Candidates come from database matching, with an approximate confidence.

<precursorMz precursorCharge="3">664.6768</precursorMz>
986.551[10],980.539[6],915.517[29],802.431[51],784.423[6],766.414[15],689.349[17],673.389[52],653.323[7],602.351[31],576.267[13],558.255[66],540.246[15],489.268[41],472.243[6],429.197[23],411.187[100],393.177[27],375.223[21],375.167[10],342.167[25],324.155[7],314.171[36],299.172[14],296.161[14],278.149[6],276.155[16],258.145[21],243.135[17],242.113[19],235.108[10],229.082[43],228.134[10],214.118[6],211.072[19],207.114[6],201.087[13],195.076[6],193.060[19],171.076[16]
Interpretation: [Acetyl]-EGLSFIETSALEALNVEK [strong]
Molecular formula: C88H142N20O32
Precursor mass error: -0.7 ppm
Intensity explained: 82%
Cleavages seen: 13 of 17
Peak labels:
- b4-H2O, 411.19
- b5-H2O, 558.26
- y6, 673.39
- y7, 802.43
- b2, 229.08
- y4, 489.27
- a3, 314.17
- y5, 602.35
- y8, 915.52
- b3, 342.17
- b4, 429.20
- y3, 375.22
- y2-H2O, 258.15
- b2-H2O, 211.07
- int IE, 243.14
- b6, 689.35
- y2, 276.16
- int ALN, 299.17
- a2, 201.09
- b5, 576.27
- int LN, 228.13
- int SF, 235.11
- y9, 986.55
- b3-H2O, 324.16
- int NV, 214.12
- int SF-CO, 207.11
- y4-NH3, 472.24
- y7-H2O, 784.42

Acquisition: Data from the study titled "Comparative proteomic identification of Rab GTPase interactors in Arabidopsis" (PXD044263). The sample is from Arabidopsis thaliana. Conditions of this sample: strain: Col-0; material: roots; treatment: naphthyl acetic acid; dose: 5 µM; time: 3 days after treatment (17 days growth); medium: 0.3x Murashige and Skoog, 1% sucrose, liquid; extract: anti-GFP co-immunoprecipitation of crosslinked microsomes. The proteins were cleaved with trypsin. Spectrometer: Q Exactive.